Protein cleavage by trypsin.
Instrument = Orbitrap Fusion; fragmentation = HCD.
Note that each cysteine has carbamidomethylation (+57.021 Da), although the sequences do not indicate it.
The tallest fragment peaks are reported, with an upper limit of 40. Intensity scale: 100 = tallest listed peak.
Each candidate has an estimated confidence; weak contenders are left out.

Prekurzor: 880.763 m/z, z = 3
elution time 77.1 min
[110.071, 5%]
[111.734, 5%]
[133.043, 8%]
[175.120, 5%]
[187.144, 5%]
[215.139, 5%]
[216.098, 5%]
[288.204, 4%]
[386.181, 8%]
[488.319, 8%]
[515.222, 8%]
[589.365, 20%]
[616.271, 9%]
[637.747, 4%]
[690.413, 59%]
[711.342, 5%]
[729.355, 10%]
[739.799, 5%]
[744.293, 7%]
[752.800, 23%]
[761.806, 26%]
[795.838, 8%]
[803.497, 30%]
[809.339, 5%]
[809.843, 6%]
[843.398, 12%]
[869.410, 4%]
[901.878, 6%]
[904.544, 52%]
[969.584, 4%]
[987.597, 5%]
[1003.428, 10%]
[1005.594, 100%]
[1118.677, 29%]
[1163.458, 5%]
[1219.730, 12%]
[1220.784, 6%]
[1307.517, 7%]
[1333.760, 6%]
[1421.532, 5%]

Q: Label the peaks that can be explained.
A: y1 at 175.120, y2 at 288.204, y4 at 488.319, y5 at 589.365, y6 at 690.413, y7 at 803.497, y8 at 904.544, y9 at 1005.594, y10 at 1118.677, y11 at 1219.730, y12 at 1333.760, b3 at 386.181, b4 at 515.222, b5 at 616.271, b6 at 729.355, b7 at 843.398, b8 at 1003.428, b9 at 1163.458, b11 at 1307.517, b13 2+ at 761.806, b6-H2O at 711.342, b13-H2O 2+ at 752.800, b14-H2O 2+ at 809.339, internal-TL-CO at 187.144, internal-TL at 215.139, internal-NT at 216.098, immonium H at 110.071, immonium C(cam) at 133.043, b14-H2O 2+ 13C at 809.843

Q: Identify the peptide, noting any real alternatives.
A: TFHETLNCCGSNTLTTLTTTVLR
ID confidence: confident, 99%

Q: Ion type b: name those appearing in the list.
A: b3, b4, b5, b6, b7, b8, b9, b11 and b13.

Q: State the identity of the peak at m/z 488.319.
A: At m/z 488.319: y4, corresponding to the last 4 residues (TVLR), charge 1+.

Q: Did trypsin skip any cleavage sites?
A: No site was missed.